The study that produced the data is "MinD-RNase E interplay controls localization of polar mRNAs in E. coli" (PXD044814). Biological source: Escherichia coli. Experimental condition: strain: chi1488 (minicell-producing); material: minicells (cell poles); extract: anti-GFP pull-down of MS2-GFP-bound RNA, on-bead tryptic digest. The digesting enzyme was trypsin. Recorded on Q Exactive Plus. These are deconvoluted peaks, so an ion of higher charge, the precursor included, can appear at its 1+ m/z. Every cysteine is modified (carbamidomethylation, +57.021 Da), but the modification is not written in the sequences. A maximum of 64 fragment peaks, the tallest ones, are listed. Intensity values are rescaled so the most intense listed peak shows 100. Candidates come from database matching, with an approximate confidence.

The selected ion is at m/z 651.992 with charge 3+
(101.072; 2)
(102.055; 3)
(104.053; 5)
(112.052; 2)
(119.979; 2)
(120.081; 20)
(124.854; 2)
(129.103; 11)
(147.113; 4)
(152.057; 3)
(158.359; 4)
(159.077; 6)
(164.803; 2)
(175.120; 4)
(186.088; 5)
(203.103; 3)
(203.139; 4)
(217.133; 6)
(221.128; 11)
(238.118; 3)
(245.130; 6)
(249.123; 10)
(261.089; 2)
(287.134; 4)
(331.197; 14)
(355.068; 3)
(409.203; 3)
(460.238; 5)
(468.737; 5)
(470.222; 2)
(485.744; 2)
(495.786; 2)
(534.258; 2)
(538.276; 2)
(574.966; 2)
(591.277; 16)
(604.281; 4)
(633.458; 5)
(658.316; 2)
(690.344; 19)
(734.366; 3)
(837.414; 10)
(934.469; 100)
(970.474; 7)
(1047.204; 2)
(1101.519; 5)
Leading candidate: FTGEVSLTGQPFVMEPSK
Confidence: 0.99
Alternative assignments: none found
PTMs: none
Chemical formula: C88H136N20O28S
Explained intensity: 80%
Neutral mass: 1952.954 Da
Stretches of unproven order: F1-T2, G3-V5, S6-L7, T8-Q10, P16-S17
Peak labels: y8 at 934.469 | imm F at 120.081 | y6 at 690.344 | y5 at 591.277 | y3 at 331.197 | a2 at 221.128 | y1-H2O at 129.103 | b2 at 249.123 | y7 at 837.414 | PF-CO internal at 217.133 | TG internal at 159.077 | PF internal at 245.130 | imm M at 104.053 | y4 at 460.238 | y10-H2O at 1101.519 | GQ internal at 186.088 | y5-H2O 2+ at 287.134 | PFVME internal at 604.281 | y1 at 147.113 | b7 at 734.366 | imm E at 102.055 | b5 at 534.258 | ME internal at 261.089 | imm Q at 101.072